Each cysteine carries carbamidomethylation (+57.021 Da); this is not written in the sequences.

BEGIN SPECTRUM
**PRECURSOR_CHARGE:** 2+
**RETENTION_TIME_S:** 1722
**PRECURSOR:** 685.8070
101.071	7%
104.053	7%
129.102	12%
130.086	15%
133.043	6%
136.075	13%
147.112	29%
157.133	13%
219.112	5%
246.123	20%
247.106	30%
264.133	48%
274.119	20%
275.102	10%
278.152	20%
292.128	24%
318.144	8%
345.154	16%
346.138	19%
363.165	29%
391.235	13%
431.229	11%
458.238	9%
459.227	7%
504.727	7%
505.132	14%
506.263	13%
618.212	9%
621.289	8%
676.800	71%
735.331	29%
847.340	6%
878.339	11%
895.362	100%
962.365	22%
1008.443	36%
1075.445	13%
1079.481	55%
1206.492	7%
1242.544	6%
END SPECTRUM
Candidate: QYAICNDDLMK
Certainty: almost certain, 99%
Modifications: only the fixed ones
Chemical formula: C57H91N15O20S2
Calculated mass: 1369.6006 Da
Error: -0.9 ppm
Explained intensity: 88%
Precursor neutral mass: 1369.599 Da
Fragment annotation:
101.071  a1
104.053  imm(M)
129.102  y1-H2O
130.086  y1-NH3
133.043  imm(C(cam))
136.075  imm(Y)
147.112  y1
264.133  a2
274.119  b2-H2O
275.102  b2-NH3
278.152  y2
292.128  b2
345.154  b3-H2O
346.138  b3-NH3
363.165  b3
391.235  y3
458.238  b4-H2O
459.227  b4-NH3
504.727  y8++
505.132  internal-CNDD
506.263  y4
621.289  y5
676.800  precursor-H2O++
735.331  y6
847.340  b7-H2O
878.339  y7-NH3
895.362  y7
962.365  b8-H2O
1008.443  y8
1075.445  b9-H2O
1079.481  y9
1206.492  b10-H2O
1242.544  y10

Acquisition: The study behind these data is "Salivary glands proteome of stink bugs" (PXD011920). Recorded for this sample: material: salivary glands (mature females); extract: soluble protein, trypsin digest. Digest: trypsin. The spectra were recorded on Q Exactive Plus.